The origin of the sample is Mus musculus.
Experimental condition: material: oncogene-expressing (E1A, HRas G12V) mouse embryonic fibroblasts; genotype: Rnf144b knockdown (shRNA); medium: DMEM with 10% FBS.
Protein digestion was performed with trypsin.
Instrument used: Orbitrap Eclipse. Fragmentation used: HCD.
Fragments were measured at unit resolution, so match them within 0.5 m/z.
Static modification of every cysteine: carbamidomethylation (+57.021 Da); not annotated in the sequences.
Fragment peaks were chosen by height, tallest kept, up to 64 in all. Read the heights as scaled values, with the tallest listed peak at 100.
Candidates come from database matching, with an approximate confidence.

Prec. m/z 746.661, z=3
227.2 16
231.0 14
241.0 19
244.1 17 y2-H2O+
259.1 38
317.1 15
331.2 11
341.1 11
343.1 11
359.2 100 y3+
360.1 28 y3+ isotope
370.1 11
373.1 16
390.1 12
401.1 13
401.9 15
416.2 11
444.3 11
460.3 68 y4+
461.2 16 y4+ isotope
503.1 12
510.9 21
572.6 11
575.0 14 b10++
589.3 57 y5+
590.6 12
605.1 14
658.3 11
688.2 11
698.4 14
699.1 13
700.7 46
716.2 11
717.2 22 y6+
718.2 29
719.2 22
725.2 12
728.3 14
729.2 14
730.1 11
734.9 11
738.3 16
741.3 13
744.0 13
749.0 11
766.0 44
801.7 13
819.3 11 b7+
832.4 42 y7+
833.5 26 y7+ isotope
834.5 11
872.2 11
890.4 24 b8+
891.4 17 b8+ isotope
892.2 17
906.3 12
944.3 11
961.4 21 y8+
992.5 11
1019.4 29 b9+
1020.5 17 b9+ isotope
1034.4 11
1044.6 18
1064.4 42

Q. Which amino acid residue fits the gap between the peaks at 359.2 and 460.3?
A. The residue matching the gap of 101.1 is threonine (T), residue mass 101.0.

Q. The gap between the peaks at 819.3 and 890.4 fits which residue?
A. The gap comes to 71.1. The residue that fits is alanine (A), residue mass 71.0.

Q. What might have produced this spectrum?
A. LPEYSQTAEEEEDQETPSR
Reliability: very high, 99%